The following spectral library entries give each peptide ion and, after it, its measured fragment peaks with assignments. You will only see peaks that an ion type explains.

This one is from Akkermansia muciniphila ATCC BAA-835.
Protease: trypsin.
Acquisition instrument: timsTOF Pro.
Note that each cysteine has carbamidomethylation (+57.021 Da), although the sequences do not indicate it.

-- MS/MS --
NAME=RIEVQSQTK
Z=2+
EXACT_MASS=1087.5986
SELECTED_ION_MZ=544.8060
248.1622 0.014 = y2
399.2343 0.015 = b3
463.2497 0.014 = y4
498.2997 0.021 = b4
535.7963 0.035 = prec-18^2
626.3607 0.037 = b5
685.3955 0.013 = a6
695.3829 0.014 = b6-18
713.3920 0.033 = b6
813.4532 0.016 = a7
841.4512 0.039 = b7
942.4962 0.014 = b8
1088.6049 1.000 = prec
How sure: 99%

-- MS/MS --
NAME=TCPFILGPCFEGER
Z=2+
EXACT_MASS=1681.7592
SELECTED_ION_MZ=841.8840
234.0910 0.023 = a2
245.1290 0.016 = int. PF
262.0843 0.098 = b2
358.2138 0.068 = int. PFI
359.1328 0.023 = b3
361.1811 0.030 = y3
471.2959 0.072 = int. PFIL
478.2094 0.035 = a4
506.2027 0.128 = b4
528.3151 0.042 = int. PFILG
532.7404 0.010 = y9^2
591.2216 0.010 = int. PCFEG
591.2930 0.053 = a5
601.2721 0.019 = b5-18
619.2884 0.278 = b5
704.3793 0.074 = a6
732.3742 0.228 = b6
761.3937 0.011 = a7
771.3759 0.016 = b7-18
789.3915 0.074 = b7
791.3599 0.035 = y13^2
894.3719 0.178 = y7
951.3979 0.297 = y8
1064.4800 0.177 = y9
1177.5676 0.036 = y10
1421.6836 1.000 = y12
1682.7635 0.677 = prec
How sure: 99%